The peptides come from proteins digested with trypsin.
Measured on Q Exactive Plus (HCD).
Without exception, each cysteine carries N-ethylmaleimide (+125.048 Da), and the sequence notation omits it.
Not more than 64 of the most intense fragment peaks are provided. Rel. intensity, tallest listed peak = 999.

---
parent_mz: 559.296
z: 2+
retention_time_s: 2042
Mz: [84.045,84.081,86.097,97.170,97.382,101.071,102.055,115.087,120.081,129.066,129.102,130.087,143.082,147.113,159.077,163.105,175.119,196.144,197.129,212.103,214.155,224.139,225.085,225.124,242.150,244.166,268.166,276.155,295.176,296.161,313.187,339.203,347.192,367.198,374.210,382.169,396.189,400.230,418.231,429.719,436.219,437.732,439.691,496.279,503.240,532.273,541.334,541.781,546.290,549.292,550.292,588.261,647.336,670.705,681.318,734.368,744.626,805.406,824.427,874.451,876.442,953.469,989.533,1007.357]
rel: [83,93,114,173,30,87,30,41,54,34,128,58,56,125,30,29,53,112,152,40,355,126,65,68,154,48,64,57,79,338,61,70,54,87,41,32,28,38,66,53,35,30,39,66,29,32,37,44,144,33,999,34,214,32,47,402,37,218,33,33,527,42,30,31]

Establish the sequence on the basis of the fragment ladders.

At charge 2+, a precursor m/z of 559.296 gives a neutral mass of 1116.577 Da.

Reading from the C-terminal end, the y series starts at water plus a proton (19.018):
y1 147.113: +128.095 = K
y2 276.155: +129.042 = E
y3 347.192: +71.037 = A
y4 418.231: +71.039 = A
y? 546.290: +128.059 = a gap consistent with Q, or A + G
y? 647.336: +101.046 = T
y? 734.368: +87.032 = S
y? 805.406: +71.038 = A
y? 876.442: +71.036 = A
y? 989.533: +113.091 = L/I
From the last y ion to the intact peptide (MH+): 128.05 = Q

The b series goes from the N-terminus, and its starting value is a proton (1.007):
b2 242.150: +241.143 = a gap consistent with L/I + Q
b3 313.187: +71.037 = A

Result: QLAAST[128.059 Da]AAEK, incomplete where a mass is shown. L is written for L/I.

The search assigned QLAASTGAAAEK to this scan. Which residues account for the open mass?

GA accounts for the 128.059 gap (calc. 128.059).
Peptide mass: 1116.578 Da (calculated).

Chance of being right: 0.99
Peaks accounted for: {"84.05": "E-H2O immonium", "84.08": "K-NH3 immonium", "86.10": "L/I immonium", "101.07": "a1", "102.06": "E immonium", "115.09": "int AA-CO", "129.07": "int GA", "129.10": "y1-H2O", "130.09": "y1-NH3", "143.08": "int AA", "147.11": "y1", "159.08": "int AS", "214.16": "a2", "224.14": "b2-H2O", "225.12": "b2-NH3", "242.15": "b2", "276.16": "y2", "295.18": "b3-H2O", "296.16": "b3-NH3", "313.19": "b3", "347.19": "y3", "367.20": "b4-NH3", "418.23": "y4", "429.72": "y10-H2O^2", "546.29": "y6", "550.29": "precursor-H2O^2", "647.34": "y7", "734.37": "y8", "805.41": "y9", "824.43": "b10-H2O", "876.44": "y10", "953.47": "b11-H2O", "989.53": "y11"}